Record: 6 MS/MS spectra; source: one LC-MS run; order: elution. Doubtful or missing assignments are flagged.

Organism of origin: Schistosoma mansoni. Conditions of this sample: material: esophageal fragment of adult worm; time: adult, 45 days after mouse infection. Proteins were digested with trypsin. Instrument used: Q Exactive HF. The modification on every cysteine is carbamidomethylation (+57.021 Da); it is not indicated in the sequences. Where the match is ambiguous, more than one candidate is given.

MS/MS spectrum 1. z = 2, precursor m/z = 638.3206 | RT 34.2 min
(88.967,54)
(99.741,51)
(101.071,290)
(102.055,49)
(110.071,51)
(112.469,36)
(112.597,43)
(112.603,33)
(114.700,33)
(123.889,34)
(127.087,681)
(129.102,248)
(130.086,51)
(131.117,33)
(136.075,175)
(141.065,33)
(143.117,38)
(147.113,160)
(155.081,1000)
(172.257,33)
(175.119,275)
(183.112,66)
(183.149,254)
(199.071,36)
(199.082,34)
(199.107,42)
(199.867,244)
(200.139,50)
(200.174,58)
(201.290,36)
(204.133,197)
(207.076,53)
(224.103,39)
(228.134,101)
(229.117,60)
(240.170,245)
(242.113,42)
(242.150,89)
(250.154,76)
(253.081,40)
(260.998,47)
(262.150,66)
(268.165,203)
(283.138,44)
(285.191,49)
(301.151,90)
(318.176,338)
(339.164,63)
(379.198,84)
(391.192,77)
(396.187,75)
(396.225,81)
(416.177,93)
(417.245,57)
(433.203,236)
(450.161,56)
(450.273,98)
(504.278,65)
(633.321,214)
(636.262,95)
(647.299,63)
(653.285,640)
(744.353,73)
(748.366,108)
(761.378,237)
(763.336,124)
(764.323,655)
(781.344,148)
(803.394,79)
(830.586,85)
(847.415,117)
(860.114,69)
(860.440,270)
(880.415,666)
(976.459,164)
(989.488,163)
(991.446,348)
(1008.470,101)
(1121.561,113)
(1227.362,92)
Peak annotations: y1 +K (147.113), y2 +G (204.133), y3 +N (318.176), y4 +D (433.203), y6 +GY (653.285), y7 +Q (781.344), y8 +V (880.415), y9 +Q (1008.470), y10 +I (1121.561), b2 +GP (155.081), b3 +I (268.165), b4 +Q (396.225), y1-H2O (129.102), y1-NH3 (130.086), y3-NH3 (301.151), y4-NH3 (416.177), y6-NH3 (636.262), y7-H2O (763.336), y7-NH3 (764.323), y9-NH3 (991.446), b3-H2O (250.154), b4-NH3 (379.198), a2 (127.087), a3 (240.170), int(QV-CO) (200.139), int(QV) (228.134), int(IQ) (242.150), int(GYDN) (450.161), imm Q (101.071), imm Y (136.075)
Suggested sequence: GPIQVQGYDNGK (prob. 0.99)
Looks chimeric with: ATQETVDDLER (2+, m/z 638.80): y1 (175.119), y3 (417.245), y5 (647.299), y7 (847.415), y8 (976.459)

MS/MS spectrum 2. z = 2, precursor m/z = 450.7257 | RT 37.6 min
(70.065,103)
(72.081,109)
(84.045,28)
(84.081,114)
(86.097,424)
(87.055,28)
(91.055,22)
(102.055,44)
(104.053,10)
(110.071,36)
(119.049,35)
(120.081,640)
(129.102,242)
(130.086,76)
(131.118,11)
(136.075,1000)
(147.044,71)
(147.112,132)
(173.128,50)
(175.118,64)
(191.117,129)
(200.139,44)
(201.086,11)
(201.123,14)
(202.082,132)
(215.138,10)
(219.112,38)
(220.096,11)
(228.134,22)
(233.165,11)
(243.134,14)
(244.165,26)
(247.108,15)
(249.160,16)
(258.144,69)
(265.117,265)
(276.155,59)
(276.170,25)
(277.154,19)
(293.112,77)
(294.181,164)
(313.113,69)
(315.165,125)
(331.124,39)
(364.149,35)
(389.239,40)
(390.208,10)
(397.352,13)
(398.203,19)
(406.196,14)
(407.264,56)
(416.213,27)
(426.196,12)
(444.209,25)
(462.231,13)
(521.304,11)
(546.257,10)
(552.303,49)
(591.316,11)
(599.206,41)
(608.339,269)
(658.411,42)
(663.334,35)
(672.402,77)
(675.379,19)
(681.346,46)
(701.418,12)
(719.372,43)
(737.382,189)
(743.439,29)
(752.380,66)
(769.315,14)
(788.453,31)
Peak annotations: y1 +K (147.112), y2 +F (294.181), y3 +L (407.264), y4 +N (521.304), y5 +S (608.339), y6 +E (737.382), b2 +YE (293.112), y1-H2O (129.102), y1-NH3 (130.086), y2-H2O (276.170), y2-NH3 (277.154), y5-NH3 (591.316), y6-H2O (719.372), a2 (265.117), int(NL-CO) (200.139), int(SN) (202.082), int(NL) (228.134), int(ESN-H2O) (313.113), int(SNL) (315.165), int(ESN) (331.124), int(ESNL) (444.209), int(SNLF) (462.231), imm E-H2O (84.045), imm K-NH3 (84.081), imm L/I (86.097), imm N (87.055), imm E (102.055), imm F (120.081), imm Y (136.075)
Suggested sequence: YESNLFK (prob. 0.99)

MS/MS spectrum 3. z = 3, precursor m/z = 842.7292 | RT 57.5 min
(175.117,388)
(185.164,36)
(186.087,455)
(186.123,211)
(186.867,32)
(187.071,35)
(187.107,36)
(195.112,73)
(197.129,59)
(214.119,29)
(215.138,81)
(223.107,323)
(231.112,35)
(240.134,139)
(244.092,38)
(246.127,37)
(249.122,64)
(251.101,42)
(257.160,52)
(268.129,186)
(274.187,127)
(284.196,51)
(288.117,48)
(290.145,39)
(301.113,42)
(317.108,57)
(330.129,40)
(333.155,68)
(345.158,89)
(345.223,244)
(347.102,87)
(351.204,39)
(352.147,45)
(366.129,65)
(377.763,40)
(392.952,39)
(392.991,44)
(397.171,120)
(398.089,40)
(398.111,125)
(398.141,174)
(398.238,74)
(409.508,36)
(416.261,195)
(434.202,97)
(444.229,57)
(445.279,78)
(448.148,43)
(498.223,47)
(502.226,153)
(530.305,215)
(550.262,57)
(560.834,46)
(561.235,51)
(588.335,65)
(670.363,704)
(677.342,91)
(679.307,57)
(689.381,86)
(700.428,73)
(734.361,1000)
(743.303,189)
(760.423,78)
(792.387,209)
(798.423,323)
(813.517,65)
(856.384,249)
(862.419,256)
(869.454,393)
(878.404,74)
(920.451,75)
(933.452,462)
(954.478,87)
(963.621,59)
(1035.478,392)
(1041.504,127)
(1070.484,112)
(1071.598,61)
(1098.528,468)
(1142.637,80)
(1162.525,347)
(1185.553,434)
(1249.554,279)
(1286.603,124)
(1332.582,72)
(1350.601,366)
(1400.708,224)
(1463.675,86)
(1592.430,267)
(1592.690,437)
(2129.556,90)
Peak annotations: y1 +R (175.117), y2 +V (274.187), y3 +A (345.223), y4 +A (416.261), y5 +N (530.305), y6 +M[+15.9949] (677.342), y7 +G (734.361), y8 +Q (862.419), y9 +A (933.452), y12 +GGD (1162.525), y13 +S (1249.554), y14 +T (1350.601), y15 +L (1463.675), b2 +GQ (186.087), b3 +F (333.155), b4 +T (434.202), y2-NH3 (257.160), y7-CH4SO (670.363), y8-CH4SO (798.423), y9-CH4SO (869.454), y11-CH4SO (1041.504), y12-CH4SO (1098.528), y13-CH4SO (1185.553), y14-CH4SO (1286.603), y14-H2O (1332.582), int(GDA) (244.092), int(IAV) (284.196), int(TGE) (288.117), int(GGDA) (301.113), int(SGGD) (317.108), int(CIA) (345.158), int(GEC) (347.102), int(CIAV) (444.229), int(TGEC) (448.148)
Suggested sequence: GQFTGECIAVLTSGGDAQGM[+15.9949]NAAVR (prob. 0.99)

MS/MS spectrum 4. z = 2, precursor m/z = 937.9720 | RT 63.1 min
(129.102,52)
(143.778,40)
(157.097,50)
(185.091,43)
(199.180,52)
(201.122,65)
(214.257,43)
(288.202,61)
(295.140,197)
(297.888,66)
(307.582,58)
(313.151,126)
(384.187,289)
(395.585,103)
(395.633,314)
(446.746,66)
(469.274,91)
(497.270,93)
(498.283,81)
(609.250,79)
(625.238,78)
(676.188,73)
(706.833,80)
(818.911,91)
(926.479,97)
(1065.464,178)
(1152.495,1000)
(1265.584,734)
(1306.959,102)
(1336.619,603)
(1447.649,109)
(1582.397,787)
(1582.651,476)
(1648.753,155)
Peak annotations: y2 +LR (288.202), y8 (1065.464), y9 +S (1152.495), y10 +L (1265.584), y11 +A (1336.619), y14 +PSQ (1648.753), y12-NH3 (1447.649), a2 (199.180), int(PS-CO) (157.097), int(PS) (185.091), int(LS) (201.122), int(PSQ-H2O) (295.140), int(PSQ) (313.151), int(PSQA) (384.187), int(PSQAL) (497.270)
Suggested sequence: ILPSQALSEPCFDELR (prob. 0.90)

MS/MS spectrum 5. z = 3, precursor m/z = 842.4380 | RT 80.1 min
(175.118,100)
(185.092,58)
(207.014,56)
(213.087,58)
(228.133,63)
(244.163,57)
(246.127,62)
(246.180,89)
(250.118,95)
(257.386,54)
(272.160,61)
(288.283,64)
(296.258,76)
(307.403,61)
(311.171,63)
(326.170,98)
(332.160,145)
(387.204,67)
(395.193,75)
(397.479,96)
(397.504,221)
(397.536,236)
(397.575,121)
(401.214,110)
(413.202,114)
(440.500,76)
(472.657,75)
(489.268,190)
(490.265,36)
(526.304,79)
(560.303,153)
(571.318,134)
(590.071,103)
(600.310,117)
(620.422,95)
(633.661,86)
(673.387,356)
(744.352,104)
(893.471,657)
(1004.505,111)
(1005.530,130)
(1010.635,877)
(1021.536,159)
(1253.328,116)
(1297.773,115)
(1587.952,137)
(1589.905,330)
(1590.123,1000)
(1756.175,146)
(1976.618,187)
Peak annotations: y2 +VK (246.180), y5 +GAD (489.268), y6 +A (560.303), y7 +L (673.387), y9 +GY (893.471), y10 +Q (1021.536), b3 +SAI (272.160), y10-NH3 (1004.505), a3 (244.163), int(IPD) (326.170), int(PSF) (332.160), int(PDLS) (413.202), int(VINY) (490.265)
Suggested sequence: SAIPDLSPSFVINYQGYLAGADVK (prob. 0.90)

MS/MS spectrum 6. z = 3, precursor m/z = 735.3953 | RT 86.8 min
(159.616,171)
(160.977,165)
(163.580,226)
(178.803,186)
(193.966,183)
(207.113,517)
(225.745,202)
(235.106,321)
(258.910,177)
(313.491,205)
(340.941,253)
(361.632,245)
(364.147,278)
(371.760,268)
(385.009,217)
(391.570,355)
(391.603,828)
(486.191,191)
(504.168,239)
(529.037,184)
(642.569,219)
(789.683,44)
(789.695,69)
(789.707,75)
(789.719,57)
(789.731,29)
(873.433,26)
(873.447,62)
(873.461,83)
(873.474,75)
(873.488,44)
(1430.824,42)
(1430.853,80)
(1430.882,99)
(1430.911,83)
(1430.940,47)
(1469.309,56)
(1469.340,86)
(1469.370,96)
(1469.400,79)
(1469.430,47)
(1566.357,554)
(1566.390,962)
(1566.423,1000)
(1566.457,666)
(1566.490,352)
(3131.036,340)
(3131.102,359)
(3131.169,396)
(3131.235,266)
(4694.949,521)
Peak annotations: y8 (873.461), b2 +SF (235.106), b3 +E (364.147), a2 (207.113)
Suggested sequence: SFEIVQITSQVVAGTNHFVK (prob. 0.60)